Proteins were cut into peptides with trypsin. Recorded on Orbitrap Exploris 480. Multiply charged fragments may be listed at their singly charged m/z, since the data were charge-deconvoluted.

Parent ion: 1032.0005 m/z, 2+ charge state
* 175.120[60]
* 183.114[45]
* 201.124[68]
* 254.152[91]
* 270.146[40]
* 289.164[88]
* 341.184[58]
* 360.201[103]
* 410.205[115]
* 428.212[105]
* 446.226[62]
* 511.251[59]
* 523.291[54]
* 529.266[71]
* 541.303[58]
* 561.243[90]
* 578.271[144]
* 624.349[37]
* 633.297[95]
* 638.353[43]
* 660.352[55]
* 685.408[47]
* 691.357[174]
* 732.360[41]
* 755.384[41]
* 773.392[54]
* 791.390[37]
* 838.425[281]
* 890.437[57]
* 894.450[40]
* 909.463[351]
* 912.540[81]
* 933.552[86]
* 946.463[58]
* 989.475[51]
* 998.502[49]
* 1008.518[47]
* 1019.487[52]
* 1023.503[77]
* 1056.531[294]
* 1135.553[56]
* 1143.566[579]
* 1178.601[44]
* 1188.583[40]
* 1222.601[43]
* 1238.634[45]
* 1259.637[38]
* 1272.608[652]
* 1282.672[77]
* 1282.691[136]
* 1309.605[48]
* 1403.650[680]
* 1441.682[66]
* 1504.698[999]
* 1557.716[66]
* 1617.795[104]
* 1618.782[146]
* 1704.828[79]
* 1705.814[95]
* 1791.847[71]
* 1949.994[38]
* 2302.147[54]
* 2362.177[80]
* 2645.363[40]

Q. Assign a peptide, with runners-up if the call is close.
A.
* LSASSLTMESFAFLW[Dioxidation]AGGR (confidence 90%)

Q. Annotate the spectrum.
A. 175.120 (y1), 183.114 (b2-H2O), 201.124 (b2), 254.152 (b3-H2O), 289.164 (y3), 341.184 (b4-H2O), 360.201 (y4), 428.212 (b5-H2O), 446.226 (b5), 541.303 (b6-H2O), 561.243 (y5-NH3), 578.271 (y5), 691.357 (y6), 773.392 (b8-H2O), 838.425 (y7), 909.463 (y8), 989.475 (b10-H2O), 1056.531 (y9), 1143.566 (y10), 1272.608 (y11), 1403.650 (y12), 1504.698 (y13), 1617.795 (y14), 1704.828 (y15), 1791.847 (y16)

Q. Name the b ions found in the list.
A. b2 and b5.

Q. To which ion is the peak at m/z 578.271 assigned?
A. m/z 578.271 is due to y5, that is, the last 5 residues (WAGGR), charge 1+.